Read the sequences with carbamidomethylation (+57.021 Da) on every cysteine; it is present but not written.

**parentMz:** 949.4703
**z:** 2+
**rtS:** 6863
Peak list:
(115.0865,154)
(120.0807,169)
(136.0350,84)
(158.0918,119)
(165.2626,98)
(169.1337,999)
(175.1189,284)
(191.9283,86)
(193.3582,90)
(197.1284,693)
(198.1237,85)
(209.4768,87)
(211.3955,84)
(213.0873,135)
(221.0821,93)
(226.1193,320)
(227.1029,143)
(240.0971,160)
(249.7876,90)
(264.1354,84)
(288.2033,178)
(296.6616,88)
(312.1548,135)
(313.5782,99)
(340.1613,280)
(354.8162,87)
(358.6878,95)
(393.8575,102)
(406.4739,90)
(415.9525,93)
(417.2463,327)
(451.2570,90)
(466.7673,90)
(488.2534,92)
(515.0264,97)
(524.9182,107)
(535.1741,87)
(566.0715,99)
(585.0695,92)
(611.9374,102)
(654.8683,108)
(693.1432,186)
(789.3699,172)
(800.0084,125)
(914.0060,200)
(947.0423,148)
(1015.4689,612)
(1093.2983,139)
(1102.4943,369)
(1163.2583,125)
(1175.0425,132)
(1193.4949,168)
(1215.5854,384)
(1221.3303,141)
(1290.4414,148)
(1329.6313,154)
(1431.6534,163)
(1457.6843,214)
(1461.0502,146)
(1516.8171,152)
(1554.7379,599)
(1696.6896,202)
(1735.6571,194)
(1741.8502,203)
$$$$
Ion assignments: 120.08 immonium F | 158.09 y1-NH3+ | 169.13 a2+ | 175.12 y1+ | 197.13 b2+ | 198.12 PQ-CO internal | 226.12 PQ internal | 227.10 PE internal | 288.20 y2+ | 340.16 PQN internal | 417.25 y3+ | 789.37 y6+ | 1015.47 y8+ | 1102.49 y9+ | 1215.59 y10+ | 1329.63 y11+ | 1457.68 y12+ | 1554.74 y13+
Best candidate: PVFPQNLSPEQEDELR
Probability correct: 0.99
Close rivals: none found
Mods: none | Chemical formula: C83H128N22O29 | Theoretical neutral mass: 1896.9218 Da | Precursor mass error: +2.3 ppm | Backbone bonds with an ion: 11 of 15 | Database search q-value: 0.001 | Protein match: Fructose-bisphosphate aldolase (MGAL_10B028849, A0A8B6BVI8) | Order taken from the database: P1-V2, P9-E10, Q11-D13

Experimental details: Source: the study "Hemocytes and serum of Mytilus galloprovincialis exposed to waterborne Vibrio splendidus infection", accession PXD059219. The origin of the sample is Mytilus galloprovincialis. Conditions of this sample: run type: fraction series; material: hemocytes; tmt mix: 5 control and 5 Vibrio splendidus infected pools; fraction: high pH fraction 2. Digestion was done with trypsin. Acquisition was done on LTQ Orbitrap Elite.